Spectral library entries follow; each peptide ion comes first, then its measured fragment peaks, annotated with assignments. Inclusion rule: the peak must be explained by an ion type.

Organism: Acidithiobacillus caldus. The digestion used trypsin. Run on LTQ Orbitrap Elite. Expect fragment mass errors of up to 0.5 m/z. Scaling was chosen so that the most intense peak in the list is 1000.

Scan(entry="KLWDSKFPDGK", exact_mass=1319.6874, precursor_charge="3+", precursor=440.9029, data=[
    (204.11,348,"y2"),
    (380.69,44,"y7-H2O++"),
    (389.74,1000,"y7++"),
    (416.26,56,"y4"),
    (435.21,87,"prec-H2O+++"),
    (526.32,90,"b4-NH3"),
    (543.34,362,"b4"),
    (559.36,545,"b9++"),
    (563.41,89,"y5"),
    (596.88,181,"y10++"),
    (758.46,11,"b6")
])
Confidence: almost certain

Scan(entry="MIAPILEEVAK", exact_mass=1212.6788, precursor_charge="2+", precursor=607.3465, data=[
    (217.06,413,"a2"),
    (245.09,350,"b2"),
    (316.15,359,"b3"),
    (446.22,19,"y4"),
    (449.75,224,"y8++"),
    (485.27,498,"y9++"),
    (526.30,23,"b5"),
    (575.30,45,"y5"),
    (598.30,56,"prec-H2O++"),
    (639.46,42,"b6"),
    (688.33,45,"y6"),
    (689.46,13,"y6 M+1"),
    (768.38,21,"b7"),
    (801.53,23,"y7"),
    (898.53,908,"y8"),
    (899.52,351,"y8 M+1"),
    (969.58,1000,"y9"),
    (970.59,295,"y9 M+1"),
    (996.58,21,"b9"),
    (1082.67,26,"y10"),
    (1083.56,14,"y10 M+1")
])
Confidence: almost certain